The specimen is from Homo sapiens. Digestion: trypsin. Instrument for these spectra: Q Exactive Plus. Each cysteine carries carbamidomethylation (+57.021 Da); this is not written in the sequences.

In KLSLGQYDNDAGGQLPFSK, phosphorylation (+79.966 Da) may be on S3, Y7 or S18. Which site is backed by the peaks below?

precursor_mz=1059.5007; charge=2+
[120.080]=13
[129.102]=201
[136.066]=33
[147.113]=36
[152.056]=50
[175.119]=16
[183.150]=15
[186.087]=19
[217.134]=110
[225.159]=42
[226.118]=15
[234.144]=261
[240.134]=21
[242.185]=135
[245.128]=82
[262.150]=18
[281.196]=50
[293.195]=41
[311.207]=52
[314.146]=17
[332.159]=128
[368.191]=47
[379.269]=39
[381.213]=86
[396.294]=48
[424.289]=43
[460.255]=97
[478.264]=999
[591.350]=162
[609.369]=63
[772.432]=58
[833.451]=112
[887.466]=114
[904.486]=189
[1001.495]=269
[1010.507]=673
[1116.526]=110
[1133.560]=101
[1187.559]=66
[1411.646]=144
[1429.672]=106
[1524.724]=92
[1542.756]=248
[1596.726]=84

A fit to y13 at 1411.646 and y15 at 1596.726 is obtained with S3 and not with Y7. Compatible with y2 at 234.144, y4 at 478.264 and y9 at 904.486: S3. Not compatible: S18. The modification is on S3: KLS[Phospho]LGQYDNDAGGQLPFSK.

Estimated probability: 99%
Ions assigned:
- 147.113: y1
- 234.144: y2
- 381.213: y3
- 478.264: y4
- 591.350: y5
- 833.451: y8
- 904.486: y9
- 1133.560: y11
- 1411.646: y13
- 1596.726: y15
- 242.185: b2
- 129.102: y1-H2O
- 460.255: y4-H2O
- 225.159: b2-NH3
- 311.207: b3-H3PO4
- 424.289: b4-H3PO4
- 609.369: b6-H3PO4
- 772.432: b7-H3PO4
- 887.466: b8-H3PO4
- 1001.495: b9-H3PO4
- 1116.526: b10-H3PO4
- 1187.559: b11-H3PO4
- 1429.672: b14-H3PO4
- 1542.756: b15-H3PO4
- 1010.507: precursor-H3PO4^2
- 186.087: internal GQ
- 217.134: internal PF-CO
- 245.128: internal PF
- 314.146: internal AGGQ
- 332.159: internal PFS
- 120.080: imm(F)